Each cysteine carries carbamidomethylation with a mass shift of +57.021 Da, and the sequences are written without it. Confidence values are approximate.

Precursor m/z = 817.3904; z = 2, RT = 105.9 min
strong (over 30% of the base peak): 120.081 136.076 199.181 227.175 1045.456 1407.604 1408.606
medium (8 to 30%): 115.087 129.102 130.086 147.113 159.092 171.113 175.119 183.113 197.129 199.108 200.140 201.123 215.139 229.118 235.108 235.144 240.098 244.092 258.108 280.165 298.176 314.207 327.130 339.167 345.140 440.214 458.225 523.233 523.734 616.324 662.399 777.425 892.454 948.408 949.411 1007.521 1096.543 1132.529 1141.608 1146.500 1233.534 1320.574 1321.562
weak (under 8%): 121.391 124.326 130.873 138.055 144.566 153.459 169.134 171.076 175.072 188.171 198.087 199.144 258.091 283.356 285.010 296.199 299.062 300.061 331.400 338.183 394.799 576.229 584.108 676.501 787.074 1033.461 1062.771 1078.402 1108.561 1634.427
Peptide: IISSSTPCGDFFFR (confidence 99%)
Modified residues: only the fixed ones | Calculated mass: 1632.7606 Da | Bonds covered: 8 of 13 | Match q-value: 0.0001 | Source protein: Trafficking protein particle complex subunit 8 (trappc8, A0A8C4HW93) | Protein positions: 1220-1233 | Protein's organism: Dicentrarchus labrax | Order taken from the database: C8-D10
Fragment assignments: 120.081 = Imm-F, 175.119 = y1, 199.181 = a2, 227.175 = b2, 296.199 = b3-18, 314.207 = b3, 523.233 = y8^2+, 523.734 = y8^2+ iso1, 616.324 = y4, 948.408 = y7, 949.411 = y7 iso1, 1045.456 = y8, 1146.500 = y9, 1233.534 = y10, 1320.574 = y11, 1407.604 = y12, 1408.606 = y12 iso1

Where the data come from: Species: Dicentrarchus labrax. Sample conditions: material: liver; time: 85 days of feeding. Digestion: trypsin. Mass spectrometer: Q Exactive.